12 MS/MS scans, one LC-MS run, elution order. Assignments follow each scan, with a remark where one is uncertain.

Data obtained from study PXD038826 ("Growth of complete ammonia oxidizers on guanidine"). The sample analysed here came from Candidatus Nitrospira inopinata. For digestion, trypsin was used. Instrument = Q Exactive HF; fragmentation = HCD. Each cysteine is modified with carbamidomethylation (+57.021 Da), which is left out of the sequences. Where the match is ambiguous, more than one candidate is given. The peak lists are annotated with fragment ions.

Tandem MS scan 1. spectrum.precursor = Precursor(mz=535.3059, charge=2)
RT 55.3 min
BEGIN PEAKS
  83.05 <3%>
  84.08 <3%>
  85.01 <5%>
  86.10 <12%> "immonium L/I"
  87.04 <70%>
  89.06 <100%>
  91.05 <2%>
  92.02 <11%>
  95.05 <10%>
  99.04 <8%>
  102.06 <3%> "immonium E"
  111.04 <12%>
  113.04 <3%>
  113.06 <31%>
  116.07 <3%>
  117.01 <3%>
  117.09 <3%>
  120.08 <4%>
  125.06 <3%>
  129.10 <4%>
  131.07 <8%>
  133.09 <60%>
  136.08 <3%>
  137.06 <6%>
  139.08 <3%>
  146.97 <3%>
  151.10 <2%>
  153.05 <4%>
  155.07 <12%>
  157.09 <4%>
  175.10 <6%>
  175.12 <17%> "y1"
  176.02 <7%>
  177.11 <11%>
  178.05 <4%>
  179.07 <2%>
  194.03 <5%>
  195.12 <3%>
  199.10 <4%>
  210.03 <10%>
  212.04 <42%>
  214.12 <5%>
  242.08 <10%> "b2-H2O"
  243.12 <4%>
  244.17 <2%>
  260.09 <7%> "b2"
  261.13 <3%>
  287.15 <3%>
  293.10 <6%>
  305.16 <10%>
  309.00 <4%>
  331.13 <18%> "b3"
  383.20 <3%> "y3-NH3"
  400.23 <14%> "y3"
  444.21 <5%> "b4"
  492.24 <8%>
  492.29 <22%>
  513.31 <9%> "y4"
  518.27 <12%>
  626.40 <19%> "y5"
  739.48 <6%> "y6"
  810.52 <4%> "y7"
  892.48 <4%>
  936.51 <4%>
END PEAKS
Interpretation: [+43.0058]-SEAILIPQR
Match probability: 0.90
Chemical formula: C46H80N14O15
Bond coverage: 6 of 8
Source protein: Toluene efflux pump periplasmic linker protein TtgA (ttgA, A0A0S4KRY5)

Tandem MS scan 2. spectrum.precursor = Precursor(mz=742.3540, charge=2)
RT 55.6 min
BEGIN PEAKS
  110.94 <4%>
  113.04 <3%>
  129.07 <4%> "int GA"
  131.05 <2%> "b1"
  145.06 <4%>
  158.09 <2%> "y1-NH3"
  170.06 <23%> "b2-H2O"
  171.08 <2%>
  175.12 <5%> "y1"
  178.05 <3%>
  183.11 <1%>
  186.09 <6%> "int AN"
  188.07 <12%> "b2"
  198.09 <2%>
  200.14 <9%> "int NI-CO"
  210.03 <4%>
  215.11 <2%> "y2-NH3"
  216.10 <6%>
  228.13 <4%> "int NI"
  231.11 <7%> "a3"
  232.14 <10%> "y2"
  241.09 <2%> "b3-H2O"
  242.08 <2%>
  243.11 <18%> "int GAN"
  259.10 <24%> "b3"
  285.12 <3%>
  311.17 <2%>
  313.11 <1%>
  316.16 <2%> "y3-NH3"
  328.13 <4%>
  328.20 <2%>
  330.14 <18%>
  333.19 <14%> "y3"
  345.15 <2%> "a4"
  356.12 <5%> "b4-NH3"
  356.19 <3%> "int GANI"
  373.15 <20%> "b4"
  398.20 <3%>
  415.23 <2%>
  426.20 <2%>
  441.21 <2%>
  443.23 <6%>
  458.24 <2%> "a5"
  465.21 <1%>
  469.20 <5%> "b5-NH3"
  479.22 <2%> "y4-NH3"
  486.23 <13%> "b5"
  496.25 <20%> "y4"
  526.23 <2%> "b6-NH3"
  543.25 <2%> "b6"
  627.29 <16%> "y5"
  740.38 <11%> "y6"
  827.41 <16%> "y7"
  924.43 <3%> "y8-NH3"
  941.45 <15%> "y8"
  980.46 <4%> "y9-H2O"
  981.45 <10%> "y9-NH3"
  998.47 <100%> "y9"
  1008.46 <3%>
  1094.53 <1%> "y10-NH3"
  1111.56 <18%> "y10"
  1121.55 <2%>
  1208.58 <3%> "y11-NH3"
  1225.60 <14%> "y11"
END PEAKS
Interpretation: [+43.0058]-SGANIGNSLMYTGR
Match probability: 0.85
Chemical formula: C60H98N20O22S
Bond coverage: 13 of 13
Source protein: Short chain amide porin (NITINOP_2921, A0A0S4KUZ2)

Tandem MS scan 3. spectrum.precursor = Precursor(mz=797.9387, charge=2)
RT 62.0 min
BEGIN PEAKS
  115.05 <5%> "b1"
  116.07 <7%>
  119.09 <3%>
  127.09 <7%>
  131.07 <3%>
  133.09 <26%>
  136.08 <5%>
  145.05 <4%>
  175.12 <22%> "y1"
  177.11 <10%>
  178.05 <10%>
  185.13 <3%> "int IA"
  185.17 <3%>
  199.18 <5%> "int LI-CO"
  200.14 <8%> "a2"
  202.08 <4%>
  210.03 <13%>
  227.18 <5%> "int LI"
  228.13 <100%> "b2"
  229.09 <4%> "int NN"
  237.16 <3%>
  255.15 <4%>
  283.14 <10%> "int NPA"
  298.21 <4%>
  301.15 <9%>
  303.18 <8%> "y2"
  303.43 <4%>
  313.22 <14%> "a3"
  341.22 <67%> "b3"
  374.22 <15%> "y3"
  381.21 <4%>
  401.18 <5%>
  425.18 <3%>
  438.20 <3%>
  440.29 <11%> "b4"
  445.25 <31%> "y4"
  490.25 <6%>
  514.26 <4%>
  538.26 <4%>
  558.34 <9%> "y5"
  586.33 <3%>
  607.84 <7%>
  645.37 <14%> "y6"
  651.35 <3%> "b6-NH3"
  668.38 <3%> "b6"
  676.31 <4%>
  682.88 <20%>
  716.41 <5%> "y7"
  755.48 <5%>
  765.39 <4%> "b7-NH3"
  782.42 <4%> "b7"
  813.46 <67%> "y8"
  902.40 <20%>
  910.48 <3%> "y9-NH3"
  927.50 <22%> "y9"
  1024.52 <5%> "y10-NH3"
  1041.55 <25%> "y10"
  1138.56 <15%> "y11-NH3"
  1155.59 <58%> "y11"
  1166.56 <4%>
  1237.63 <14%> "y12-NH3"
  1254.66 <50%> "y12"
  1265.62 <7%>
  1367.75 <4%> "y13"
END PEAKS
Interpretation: [+43.0058]-ALIVNNNPASIAAQR
Match probability: 0.85
Chemical formula: C67H115N23O22
Bond coverage: 14 of 14
Source protein: Flagellin (hag, A0A0S4KVJ2)

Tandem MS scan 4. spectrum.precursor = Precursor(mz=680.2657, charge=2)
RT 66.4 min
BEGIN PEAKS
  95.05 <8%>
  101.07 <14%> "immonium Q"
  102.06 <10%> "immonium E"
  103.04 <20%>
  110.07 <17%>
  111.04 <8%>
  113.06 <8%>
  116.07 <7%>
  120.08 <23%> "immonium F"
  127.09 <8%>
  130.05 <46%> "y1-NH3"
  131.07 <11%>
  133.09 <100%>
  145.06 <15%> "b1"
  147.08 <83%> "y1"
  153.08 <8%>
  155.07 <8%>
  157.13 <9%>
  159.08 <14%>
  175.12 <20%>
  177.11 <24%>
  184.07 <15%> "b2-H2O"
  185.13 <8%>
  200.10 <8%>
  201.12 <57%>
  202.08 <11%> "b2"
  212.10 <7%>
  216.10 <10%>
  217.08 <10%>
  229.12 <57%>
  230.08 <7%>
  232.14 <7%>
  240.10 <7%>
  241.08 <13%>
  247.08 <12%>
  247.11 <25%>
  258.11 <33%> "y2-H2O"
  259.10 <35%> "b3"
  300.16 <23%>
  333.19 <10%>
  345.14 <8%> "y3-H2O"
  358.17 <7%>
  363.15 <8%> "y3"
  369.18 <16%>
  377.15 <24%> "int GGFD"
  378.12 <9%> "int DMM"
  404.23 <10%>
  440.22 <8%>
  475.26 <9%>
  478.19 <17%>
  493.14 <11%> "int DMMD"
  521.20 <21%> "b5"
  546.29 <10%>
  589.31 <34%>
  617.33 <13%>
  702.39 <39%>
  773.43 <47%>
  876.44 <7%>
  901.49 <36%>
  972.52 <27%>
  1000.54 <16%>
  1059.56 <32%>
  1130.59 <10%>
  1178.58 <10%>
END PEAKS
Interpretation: [+43.0058]-TGGFDMMDVSEQ
Match probability: 0.90
Chemical formula: C54H82N14O23S2
Bond coverage: 6 of 11
Source protein: Lcl C-terminal domain-containing protein (NITINOP_0132, A0A0S4KRZ4)

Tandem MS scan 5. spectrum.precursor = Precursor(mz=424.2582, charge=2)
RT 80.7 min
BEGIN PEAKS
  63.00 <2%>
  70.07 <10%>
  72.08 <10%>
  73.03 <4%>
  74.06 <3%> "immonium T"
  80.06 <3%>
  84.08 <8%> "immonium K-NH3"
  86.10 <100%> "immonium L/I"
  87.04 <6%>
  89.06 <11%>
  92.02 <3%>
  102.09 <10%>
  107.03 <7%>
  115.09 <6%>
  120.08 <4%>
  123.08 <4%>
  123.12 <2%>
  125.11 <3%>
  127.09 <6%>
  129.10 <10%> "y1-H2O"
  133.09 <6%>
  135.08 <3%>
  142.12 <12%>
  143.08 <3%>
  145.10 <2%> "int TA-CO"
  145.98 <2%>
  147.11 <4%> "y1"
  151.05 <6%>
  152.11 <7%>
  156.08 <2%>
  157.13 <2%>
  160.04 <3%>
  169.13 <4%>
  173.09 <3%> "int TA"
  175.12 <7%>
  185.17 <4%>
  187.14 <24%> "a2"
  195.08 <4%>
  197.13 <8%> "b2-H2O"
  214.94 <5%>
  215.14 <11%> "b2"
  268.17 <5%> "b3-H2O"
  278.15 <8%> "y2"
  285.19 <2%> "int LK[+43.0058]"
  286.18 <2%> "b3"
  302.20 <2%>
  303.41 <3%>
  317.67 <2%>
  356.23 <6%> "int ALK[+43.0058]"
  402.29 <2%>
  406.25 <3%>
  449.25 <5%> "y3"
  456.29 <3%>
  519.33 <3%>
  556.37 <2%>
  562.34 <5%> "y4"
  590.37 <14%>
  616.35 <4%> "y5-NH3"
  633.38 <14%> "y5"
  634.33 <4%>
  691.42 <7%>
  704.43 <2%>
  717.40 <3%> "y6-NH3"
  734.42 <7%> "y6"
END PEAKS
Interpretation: LTALK[+43.0058]MK
Match probability: 0.90
Chemical formula: C37H70N10O10S
Bond coverage: 6 of 6
Source protein: Periplasmic heavy metal sensor (NITINOP_2655, A0A0S4KYV7)

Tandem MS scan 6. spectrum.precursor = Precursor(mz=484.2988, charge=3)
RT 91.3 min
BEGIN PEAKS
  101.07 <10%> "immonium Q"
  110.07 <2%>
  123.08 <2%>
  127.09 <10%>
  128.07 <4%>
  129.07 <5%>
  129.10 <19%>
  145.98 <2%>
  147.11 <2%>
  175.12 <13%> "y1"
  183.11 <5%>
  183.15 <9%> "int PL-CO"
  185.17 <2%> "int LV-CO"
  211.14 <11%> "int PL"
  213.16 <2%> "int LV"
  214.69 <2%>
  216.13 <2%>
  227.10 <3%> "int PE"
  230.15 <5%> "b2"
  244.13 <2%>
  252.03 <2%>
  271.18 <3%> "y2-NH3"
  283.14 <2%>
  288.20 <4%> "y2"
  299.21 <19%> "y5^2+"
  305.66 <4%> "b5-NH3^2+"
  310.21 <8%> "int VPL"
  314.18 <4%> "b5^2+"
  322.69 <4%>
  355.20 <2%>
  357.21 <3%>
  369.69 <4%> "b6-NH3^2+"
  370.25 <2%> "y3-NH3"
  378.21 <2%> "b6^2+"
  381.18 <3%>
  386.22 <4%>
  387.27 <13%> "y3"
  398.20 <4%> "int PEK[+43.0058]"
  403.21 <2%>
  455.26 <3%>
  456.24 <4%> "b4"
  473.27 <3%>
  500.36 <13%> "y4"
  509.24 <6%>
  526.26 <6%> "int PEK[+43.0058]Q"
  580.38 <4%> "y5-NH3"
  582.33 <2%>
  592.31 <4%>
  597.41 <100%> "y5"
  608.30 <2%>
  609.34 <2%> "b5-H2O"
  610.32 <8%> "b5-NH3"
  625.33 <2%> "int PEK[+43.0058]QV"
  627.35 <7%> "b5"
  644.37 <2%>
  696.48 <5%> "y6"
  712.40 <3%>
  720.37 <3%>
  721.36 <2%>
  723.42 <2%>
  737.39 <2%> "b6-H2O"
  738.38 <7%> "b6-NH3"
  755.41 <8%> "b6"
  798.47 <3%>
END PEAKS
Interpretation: KTPEK[+43.0058]QVPLVIR
Match probability: 0.90
Chemical formula: C65H115N19O18
Bond coverage: 9 of 11
Source protein: Plastocyanin-like domain-containing protein (NITINOP_0723, A0A0S4KVS0)

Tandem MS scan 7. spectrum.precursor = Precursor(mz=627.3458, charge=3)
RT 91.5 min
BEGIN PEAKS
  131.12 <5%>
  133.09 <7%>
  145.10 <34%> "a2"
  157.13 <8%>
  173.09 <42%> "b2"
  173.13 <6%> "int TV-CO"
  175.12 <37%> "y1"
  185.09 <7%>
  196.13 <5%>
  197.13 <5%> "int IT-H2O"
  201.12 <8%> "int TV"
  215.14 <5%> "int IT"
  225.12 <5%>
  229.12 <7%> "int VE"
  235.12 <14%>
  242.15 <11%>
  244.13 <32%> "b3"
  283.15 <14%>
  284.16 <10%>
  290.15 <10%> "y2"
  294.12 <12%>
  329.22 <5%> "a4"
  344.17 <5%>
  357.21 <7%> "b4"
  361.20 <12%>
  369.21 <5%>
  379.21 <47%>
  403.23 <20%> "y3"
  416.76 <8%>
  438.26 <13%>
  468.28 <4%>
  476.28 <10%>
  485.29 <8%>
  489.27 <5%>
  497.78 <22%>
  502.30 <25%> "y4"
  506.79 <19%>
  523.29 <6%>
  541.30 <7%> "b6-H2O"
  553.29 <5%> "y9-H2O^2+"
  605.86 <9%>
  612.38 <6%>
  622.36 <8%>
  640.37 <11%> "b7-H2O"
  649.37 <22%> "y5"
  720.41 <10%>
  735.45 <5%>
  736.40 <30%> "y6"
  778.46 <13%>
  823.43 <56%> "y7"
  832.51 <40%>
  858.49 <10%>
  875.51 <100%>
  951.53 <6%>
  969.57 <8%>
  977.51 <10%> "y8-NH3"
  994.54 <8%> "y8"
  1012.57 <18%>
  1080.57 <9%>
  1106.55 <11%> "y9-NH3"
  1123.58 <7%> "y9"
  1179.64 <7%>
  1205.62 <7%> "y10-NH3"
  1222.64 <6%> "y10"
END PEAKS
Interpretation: TAAITTVVEK[+43.0058]SSFVIDR
Match probability: 0.90
Chemical formula: C82H138N22O28
Bond coverage: 13 of 16
Source protein: Uncharacterized protein (NITINOP_1582, A0A0S4KTC6)

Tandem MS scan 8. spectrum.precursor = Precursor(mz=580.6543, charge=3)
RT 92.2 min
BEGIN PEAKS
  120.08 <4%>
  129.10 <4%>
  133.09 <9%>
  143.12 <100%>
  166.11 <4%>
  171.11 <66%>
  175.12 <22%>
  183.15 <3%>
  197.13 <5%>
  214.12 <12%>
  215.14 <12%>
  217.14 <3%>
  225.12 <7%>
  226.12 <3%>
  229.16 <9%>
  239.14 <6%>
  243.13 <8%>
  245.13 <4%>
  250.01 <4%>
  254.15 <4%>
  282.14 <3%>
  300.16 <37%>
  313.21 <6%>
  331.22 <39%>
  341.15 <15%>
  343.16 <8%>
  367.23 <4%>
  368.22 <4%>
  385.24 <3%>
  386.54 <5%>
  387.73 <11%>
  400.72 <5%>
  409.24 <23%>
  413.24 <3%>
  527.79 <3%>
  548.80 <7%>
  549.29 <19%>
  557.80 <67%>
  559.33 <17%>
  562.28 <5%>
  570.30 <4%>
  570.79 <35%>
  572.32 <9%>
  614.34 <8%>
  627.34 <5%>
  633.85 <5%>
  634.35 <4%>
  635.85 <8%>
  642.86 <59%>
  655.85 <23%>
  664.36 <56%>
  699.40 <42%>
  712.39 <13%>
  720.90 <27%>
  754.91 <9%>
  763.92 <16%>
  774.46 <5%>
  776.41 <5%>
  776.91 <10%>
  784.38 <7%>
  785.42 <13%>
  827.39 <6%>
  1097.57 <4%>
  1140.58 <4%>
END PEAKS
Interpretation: unidentified

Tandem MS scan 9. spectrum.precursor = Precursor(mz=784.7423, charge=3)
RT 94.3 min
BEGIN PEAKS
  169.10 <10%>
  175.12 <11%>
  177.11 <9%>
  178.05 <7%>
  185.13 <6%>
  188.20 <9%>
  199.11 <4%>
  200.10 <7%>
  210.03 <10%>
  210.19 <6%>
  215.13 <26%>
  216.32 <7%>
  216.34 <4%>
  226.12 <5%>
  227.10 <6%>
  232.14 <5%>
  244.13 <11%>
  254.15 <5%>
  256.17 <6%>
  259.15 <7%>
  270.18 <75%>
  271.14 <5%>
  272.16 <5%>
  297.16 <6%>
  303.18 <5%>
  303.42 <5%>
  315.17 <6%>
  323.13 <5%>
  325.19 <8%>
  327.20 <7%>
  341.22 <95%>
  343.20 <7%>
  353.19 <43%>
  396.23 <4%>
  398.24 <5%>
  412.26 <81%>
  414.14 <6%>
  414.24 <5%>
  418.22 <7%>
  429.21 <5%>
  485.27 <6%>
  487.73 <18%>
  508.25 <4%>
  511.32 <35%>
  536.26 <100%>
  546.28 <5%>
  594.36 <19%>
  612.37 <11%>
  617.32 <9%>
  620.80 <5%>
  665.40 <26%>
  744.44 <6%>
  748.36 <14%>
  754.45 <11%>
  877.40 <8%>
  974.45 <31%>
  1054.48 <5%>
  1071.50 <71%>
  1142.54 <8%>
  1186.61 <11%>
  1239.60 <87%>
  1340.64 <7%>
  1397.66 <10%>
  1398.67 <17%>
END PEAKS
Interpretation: no confident match

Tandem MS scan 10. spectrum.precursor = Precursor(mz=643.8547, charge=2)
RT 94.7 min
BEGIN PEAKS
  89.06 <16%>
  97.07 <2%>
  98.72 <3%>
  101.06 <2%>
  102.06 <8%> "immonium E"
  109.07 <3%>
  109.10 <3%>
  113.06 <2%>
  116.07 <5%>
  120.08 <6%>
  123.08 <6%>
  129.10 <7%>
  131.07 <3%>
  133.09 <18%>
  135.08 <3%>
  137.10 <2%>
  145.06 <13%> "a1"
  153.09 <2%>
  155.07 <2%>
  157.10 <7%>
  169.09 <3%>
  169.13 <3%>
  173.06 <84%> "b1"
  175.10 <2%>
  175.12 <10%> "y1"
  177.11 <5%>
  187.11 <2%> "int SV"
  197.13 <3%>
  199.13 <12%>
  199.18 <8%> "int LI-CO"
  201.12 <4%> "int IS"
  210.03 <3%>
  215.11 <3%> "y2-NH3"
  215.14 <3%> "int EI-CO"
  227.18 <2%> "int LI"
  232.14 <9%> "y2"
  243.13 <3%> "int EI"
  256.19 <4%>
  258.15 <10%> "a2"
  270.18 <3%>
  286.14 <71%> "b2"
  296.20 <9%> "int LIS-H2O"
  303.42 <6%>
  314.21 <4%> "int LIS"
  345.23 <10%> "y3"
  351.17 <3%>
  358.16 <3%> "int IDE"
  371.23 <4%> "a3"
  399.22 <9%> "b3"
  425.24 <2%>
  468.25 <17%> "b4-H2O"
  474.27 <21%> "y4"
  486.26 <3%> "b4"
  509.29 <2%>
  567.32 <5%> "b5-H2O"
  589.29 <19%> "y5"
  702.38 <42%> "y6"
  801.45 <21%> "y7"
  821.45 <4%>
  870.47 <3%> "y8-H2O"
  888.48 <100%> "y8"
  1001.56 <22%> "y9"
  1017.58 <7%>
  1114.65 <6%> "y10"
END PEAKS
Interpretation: [+43.0058]-ELISVIDEIGR
Match probability: 0.90
Chemical formula: C55H95N15O20
Bond coverage: 10 of 10
Source protein: Transcription termination/antitermination protein NusA (nusA, A0A0S4KVX4)

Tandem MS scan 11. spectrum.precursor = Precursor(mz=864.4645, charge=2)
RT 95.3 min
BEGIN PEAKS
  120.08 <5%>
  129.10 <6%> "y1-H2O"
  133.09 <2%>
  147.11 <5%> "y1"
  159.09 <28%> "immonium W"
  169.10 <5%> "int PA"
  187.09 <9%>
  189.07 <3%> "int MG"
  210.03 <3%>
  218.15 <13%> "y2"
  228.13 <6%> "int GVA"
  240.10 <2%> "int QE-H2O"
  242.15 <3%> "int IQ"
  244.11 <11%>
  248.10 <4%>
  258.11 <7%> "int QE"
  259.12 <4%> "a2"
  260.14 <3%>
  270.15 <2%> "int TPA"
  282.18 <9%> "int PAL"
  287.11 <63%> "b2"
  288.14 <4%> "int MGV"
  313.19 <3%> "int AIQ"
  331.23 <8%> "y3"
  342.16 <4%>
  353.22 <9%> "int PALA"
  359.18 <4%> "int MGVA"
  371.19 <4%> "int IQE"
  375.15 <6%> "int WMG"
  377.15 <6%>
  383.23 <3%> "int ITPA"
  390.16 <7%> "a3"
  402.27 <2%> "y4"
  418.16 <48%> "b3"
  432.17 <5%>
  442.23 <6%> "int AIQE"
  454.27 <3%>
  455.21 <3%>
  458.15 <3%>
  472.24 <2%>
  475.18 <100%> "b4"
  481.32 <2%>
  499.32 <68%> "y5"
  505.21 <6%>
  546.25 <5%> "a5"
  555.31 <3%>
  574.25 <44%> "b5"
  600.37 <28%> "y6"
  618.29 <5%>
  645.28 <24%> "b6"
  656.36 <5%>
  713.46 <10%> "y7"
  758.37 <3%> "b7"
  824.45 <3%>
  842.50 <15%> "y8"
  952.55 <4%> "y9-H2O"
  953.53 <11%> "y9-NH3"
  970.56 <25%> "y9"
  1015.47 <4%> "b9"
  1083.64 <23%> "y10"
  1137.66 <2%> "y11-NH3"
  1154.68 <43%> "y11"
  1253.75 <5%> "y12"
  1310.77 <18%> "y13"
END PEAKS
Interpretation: [+43.0058]-GWMGVAIQEITPALAK
Match probability: 0.90
Chemical formula: C78H126N20O22S
Bond coverage: 14 of 15
Source protein: Protease Do (degP, A0A0S4KWP4)

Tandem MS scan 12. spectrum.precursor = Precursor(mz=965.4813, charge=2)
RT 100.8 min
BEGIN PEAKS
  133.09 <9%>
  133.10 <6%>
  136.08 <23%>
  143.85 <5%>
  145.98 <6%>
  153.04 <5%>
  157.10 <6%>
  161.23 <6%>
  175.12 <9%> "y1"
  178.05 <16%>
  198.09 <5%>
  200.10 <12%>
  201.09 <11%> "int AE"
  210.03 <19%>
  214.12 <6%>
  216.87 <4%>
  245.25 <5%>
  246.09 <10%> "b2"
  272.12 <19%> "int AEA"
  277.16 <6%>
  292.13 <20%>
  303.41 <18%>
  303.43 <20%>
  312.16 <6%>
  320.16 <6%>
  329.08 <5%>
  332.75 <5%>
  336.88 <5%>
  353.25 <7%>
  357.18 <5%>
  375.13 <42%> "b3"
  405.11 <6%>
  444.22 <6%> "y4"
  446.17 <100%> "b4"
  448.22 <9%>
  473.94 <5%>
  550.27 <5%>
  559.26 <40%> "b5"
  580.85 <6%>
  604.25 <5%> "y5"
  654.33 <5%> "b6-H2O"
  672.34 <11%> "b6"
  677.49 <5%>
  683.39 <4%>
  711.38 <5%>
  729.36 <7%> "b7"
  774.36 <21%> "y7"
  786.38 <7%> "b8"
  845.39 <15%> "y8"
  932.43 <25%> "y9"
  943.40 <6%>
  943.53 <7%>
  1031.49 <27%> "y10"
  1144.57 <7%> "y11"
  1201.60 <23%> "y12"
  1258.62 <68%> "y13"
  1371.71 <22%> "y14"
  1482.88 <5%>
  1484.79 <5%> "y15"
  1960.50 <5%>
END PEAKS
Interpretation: [+43.0058]-MAEALIGGLVSAGLCGPDR
Match probability: 0.90
Chemical formula: C80H136N24O27S2
Bond coverage: 14 of 18
Source protein: Pyrroline-5-carboxylate reductase (proC, A0A0S4KNC4)